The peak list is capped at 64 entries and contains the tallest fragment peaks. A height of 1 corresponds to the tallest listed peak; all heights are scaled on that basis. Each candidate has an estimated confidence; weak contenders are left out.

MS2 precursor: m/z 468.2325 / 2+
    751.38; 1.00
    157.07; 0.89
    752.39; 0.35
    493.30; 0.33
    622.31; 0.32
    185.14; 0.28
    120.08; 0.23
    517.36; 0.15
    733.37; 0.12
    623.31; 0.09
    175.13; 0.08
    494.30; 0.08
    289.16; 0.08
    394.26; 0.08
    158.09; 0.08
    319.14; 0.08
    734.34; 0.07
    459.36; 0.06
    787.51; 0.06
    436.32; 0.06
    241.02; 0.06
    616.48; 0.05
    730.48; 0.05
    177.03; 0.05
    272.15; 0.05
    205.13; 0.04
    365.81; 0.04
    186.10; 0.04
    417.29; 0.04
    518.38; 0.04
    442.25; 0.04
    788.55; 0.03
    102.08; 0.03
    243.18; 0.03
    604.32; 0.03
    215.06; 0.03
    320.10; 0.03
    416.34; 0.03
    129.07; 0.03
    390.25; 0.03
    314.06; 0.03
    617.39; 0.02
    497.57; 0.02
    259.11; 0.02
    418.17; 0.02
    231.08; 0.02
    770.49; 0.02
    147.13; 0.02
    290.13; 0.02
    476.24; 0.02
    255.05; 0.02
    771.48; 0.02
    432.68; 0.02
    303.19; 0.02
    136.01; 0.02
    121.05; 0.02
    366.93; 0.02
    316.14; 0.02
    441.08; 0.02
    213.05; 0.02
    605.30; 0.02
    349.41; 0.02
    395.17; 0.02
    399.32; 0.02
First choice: AIEEGFNR
Chance of being right: 99%
Precursor mass error: -0.4 ppm
Intensity explained: 70%
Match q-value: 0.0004
From protein: Uncharacterized protein (Ccel_2891, B8I885)
Taxon: Ruminiclostridium cellulolyticum
Peak identities:
y1: 175.13
y2: 289.16
y3: 436.32
y4: 493.30
y5: 622.31
y6: 751.38
b2: 185.14
y2-NH3: 272.15
y4-NH3: 476.24
y5-H2O: 604.32
a2 or y1-H2O: 157.07
y6-H2O or a7: 733.37
F immonium: 120.08
y4 iso1: 494.30
y5 iso1: 623.31
y6 iso1: 752.39

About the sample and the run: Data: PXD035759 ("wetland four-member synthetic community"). Digestion was done with trypsin. Fragment spectra were generated by HCD and measured on LTQ Orbitrap Elite. Fragment tolerance: 0.5 m/z.